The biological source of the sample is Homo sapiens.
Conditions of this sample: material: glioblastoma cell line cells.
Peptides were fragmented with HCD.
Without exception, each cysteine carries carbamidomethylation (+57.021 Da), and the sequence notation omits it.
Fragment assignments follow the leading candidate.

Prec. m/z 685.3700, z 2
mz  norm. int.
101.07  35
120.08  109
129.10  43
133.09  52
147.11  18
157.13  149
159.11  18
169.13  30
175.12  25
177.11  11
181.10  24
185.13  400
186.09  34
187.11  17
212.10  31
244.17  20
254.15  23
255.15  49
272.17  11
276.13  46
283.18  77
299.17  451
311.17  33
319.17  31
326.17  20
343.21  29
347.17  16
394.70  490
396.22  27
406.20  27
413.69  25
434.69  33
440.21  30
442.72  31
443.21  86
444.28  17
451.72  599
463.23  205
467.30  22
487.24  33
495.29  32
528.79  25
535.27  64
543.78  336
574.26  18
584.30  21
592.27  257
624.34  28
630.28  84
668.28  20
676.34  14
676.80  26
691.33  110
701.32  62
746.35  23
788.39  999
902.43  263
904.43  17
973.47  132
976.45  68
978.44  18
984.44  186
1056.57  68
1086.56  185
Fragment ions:
m/z 788.39: y8+
m/z 451.72: y9++
m/z 394.70: y8++
m/z 299.17: int(IAN)
m/z 185.13: int(IA)
m/z 543.78: y11++
m/z 902.43: y9+
m/z 592.27: y6+
m/z 463.23: y5+
m/z 1086.56: y11+
m/z 157.13: int(IA-CO)
m/z 973.47: y10+
m/z 691.33: y7+
m/z 443.21: y9-NH3++
m/z 535.27: y11-NH3++
m/z 186.09: int(AN)
m/z 487.24: y10++
m/z 311.17: int(NPV)
m/z 442.72: y9-H2O++
m/z 319.17: y3+
m/z 212.10: int(NP)
m/z 440.21: int(NPVE)
m/z 406.20: y4+
m/z 396.22: int(IANP)
m/z 175.12: y1+
m/z 574.26: y6-H2O+
Ranking: {"[Acetyl]-IKIANPVEGSSGR": 0.85, "something else": 0.15}
Formula: C58H100N18O20
Theoretical neutral mass: 1368.7361 Da
Precursor mass error: -7.8 ppm
Share of listed intensity explained: 78%
Protein: Poly(rC)-binding protein 1 (PCBP1, Q15365)
Residues: 313-325
Protein's organism: Homo sapiens